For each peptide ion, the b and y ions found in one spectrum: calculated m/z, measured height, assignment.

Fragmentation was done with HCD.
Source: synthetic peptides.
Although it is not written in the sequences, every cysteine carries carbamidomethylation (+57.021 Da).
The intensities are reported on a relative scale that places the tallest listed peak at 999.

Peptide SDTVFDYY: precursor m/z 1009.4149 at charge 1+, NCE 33
665.28 = 66 b6
550.25 = 44 b5
403.18 = 263 b4
345.14 = 351 y2
304.11 = 999 b3
203.07 = 176 b2
182.08 = 55 y1

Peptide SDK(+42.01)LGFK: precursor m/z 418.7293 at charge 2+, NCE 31
749.42 = 260 y6
634.39 = 509 y5
543.28 = 30 b5
486.26 = 20 b4
464.29 = 709 y4
375.21 = 40 y6^2+
373.17 = 549 b3
351.20 = 999 y3
317.70 = 80 y5^2+
294.18 = 340 y2
203.07 = 230 b2
147.11 = 579 y1

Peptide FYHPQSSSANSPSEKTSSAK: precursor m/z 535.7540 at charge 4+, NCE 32
1135.56 = 40 y11
1021.52 = 170 y10
1005.44 = 80 b9
934.48 = 779 y9
846.91 = 430 y17^2+
837.43 = 280 y8
760.34 = 170 b6
750.40 = 110 y7
734.35 = 230 y15^2+
690.83 = 190 y14^2+
673.31 = 310 b5
664.98 = 110 y19^3+
647.32 = 579 y13^2+
621.36 = 130 y6
610.63 = 40 y18^3+
603.80 = 509 y12^2+
568.28 = 579 y11^2+
564.94 = 220 y17^3+
511.26 = 599 y10^2+
493.26 = 240 y5
467.75 = 999 y9^2+
448.20 = 649 b3
419.22 = 80 y8^2+
392.21 = 100 y4
380.67 = 110 b6^2+
337.16 = 130 b5^2+
305.18 = 100 y3
273.13 = 40 b4^2+
218.15 = 100 y2
147.11 = 210 y1

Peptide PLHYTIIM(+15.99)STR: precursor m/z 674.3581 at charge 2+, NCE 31
1137.57 = 182 y9
1000.51 = 827 y8
837.45 = 827 y7
736.40 = 222 y6
725.40 = 30 b6
625.83 = 81 y10^2+
623.32 = 182 y5
612.31 = 81 b5
569.29 = 999 y9^2+
511.27 = 131 b4
510.23 = 121 y4
363.20 = 71 y3
348.20 = 676 b3
276.17 = 20 y2
211.14 = 182 b2
175.12 = 141 y1

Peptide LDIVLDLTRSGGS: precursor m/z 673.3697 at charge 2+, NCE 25
1232.65 = 40 y12
1183.67 = 20 b11
1126.65 = 30 b10
1117.62 = 70 y11
1039.61 = 110 b9
1004.54 = 380 y10
905.47 = 999 y9
883.51 = 20 b8
792.38 = 839 y8
782.47 = 40 b7
677.36 = 280 y7
669.38 = 130 b6
620.85 = 30 b12^2+
564.27 = 380 y6
563.83 = 10 b10^2+
559.31 = 80 y11^2+
554.35 = 160 b5
520.31 = 20 b9^2+
502.77 = 30 y10^2+
463.23 = 240 y5
453.24 = 30 y9^2+
441.27 = 679 b4
342.20 = 969 b3
307.12 = 120 y4
229.12 = 250 b2
220.09 = 20 y3
163.07 = 60 y2
106.05 = 20 y1

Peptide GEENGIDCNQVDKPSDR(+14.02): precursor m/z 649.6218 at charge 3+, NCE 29
1072.54 = 20 y9
880.90 = 190 y15^2+
830.44 = 80 y7
816.38 = 370 y14^2+
759.35 = 519 y13^2+
731.37 = 360 y6
730.84 = 200 y12^2+
674.30 = 999 y11^2+
616.79 = 290 y10^2+
616.34 = 160 y5
536.77 = 70 y9^2+
488.25 = 290 y4
487.18 = 20 b5
415.72 = 10 y7^2+
316.11 = 30 b3
189.13 = 70 y1
187.07 = 390 b2

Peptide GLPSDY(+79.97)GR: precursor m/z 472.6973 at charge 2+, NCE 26
774.28 = 130 y6
677.23 = 80 y5
590.20 = 30 y4
475.17 = 10 y3
387.64 = 999 y6^2+
171.11 = 20 b2

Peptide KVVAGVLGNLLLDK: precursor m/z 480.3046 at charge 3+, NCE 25
1064.68 = 10 b11
951.60 = 50 b10
885.54 = 100 y8
838.51 = 130 b9
772.46 = 619 y7
724.47 = 60 b8
715.43 = 150 y6
667.45 = 90 b7
601.39 = 120 y5
554.37 = 999 b6
488.31 = 300 y4
476.30 = 60 b10^2+
455.30 = 240 b5
443.27 = 150 y8^2+
419.76 = 20 b9^2+
398.28 = 20 b4
386.73 = 10 y7^2+
375.22 = 210 y3
362.74 = 10 b8^2+
358.22 = 10 y6^2+
334.23 = 30 b7^2+
327.24 = 20 b3
301.20 = 20 y5^2+
277.69 = 10 b6^2+
262.14 = 130 y2
147.11 = 60 y1

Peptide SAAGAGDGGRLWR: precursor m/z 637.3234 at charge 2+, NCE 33
1099.53 = 130 b12
1044.53 = 40 y10
916.47 = 20 y8
913.45 = 20 b11
744.43 = 120 y6
593.81 = 20 y12^2+
558.29 = 130 y11^2+
550.27 = 20 b12^2+
530.22 = 40 b7
522.77 = 60 y10^2+
494.26 = 20 y9^2+
474.28 = 60 y3
458.74 = 10 y8^2+
372.72 = 999 y6^2+
361.20 = 50 y2
358.17 = 20 b5
287.14 = 90 b4
230.11 = 80 b3
175.12 = 230 y1
159.08 = 180 b2

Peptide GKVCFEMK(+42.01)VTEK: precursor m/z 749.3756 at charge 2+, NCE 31
1312.63 = 539 y10
1213.56 = 999 y9
1121.55 = 120 b9
1053.53 = 609 y8
1022.48 = 130 b8
906.46 = 360 y7
852.37 = 30 b7
777.42 = 270 y6
721.33 = 80 b6
720.86 = 100 y11^2+
646.38 = 200 y5
611.80 = 30 b10^2+
592.29 = 100 b5
511.74 = 30 b8^2+
476.27 = 170 y4
445.22 = 120 b4
377.20 = 370 y3
285.19 = 450 b3
276.16 = 80 y2
186.12 = 809 b2
147.11 = 210 y1

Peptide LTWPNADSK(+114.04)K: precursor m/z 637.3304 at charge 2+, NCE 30
1160.57 = 30 y9
1059.52 = 130 y8
873.44 = 999 y7
776.39 = 110 y6
662.35 = 70 y5
591.31 = 50 y4
580.79 = 10 y9^2+
530.26 = 310 y8^2+
476.28 = 80 y3
437.22 = 320 y7^2+
401.22 = 20 b3
389.25 = 20 y2
215.14 = 60 b2
147.11 = 50 y1

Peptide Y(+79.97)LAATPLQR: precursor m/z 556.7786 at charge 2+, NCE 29
869.52 = 20 y8
756.44 = 999 y7
685.40 = 649 y6
614.36 = 559 y5
600.24 = 50 b5
513.31 = 769 y4
499.20 = 50 b4
428.16 = 340 b3
416.26 = 20 y3
357.12 = 529 b2
307.68 = 10 y5^2+
303.18 = 30 y2
257.16 = 20 y4^2+
175.12 = 60 y1

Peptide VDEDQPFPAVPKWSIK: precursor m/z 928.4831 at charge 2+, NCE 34
1269.74 = 300 y11
1172.68 = 70 y10
1098.51 = 10 b10
1025.61 = 470 y9
857.52 = 110 y7
831.35 = 20 b7
758.46 = 999 y6
684.28 = 30 b6
661.40 = 60 y5
635.37 = 20 y11^2+
587.23 = 70 b5
586.84 = 20 y10^2+
533.31 = 190 y4
513.31 = 120 y9^2+
459.17 = 180 b4
347.23 = 110 y3
344.15 = 110 b3
260.20 = 50 y2
215.10 = 290 b2
147.11 = 100 y1